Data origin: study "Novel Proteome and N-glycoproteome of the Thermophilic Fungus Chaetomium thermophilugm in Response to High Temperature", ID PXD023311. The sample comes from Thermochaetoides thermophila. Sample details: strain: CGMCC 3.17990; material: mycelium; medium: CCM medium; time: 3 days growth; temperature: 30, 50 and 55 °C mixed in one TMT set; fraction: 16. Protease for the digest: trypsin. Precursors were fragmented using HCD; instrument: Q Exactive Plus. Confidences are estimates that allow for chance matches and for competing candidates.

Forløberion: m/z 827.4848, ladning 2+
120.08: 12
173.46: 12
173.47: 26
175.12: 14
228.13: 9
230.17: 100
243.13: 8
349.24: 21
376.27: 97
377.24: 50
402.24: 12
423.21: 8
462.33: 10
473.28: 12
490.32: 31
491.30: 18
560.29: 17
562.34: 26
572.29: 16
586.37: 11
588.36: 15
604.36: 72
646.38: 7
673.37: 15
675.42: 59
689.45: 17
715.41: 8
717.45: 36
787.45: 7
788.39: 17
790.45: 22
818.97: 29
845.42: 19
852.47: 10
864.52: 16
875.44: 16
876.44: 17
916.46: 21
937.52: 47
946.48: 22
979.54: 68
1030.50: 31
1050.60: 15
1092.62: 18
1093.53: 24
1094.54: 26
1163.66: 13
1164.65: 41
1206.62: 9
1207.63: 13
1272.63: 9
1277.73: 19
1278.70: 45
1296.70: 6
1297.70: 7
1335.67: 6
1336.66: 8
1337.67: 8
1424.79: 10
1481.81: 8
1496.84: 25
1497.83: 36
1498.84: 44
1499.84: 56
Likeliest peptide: [+229.1629]-FLNIFDLADK[+229.1629] (0.99)
Explained intensity: 58%; Bond coverage: 9 of 9; Species: Chaetomium thermophilum; Observed mass: 1652.955 Da; Order taken from the database: none
Ions assigned: 120.08 (imm F), 228.13 (LN internal), 230.17 (whole tag), 349.24 (a1), 376.27 (y1), 377.24 (b1), 462.33 (a2), 490.32 (b2), 491.30 (y2), 562.34 (y3), 604.36 (b3), 675.42 (y4), 689.45 (a4), 717.45 (b4), 790.45 (y5), 818.97 (prec-NH3²⁺), 864.52 (b5), 937.52 (y6), 979.54 (b6), 1050.60 (y7), 1092.62 (b7), 1163.66 (b8), 1164.65 (y8), 1277.73 (y9), 1278.70 (b9)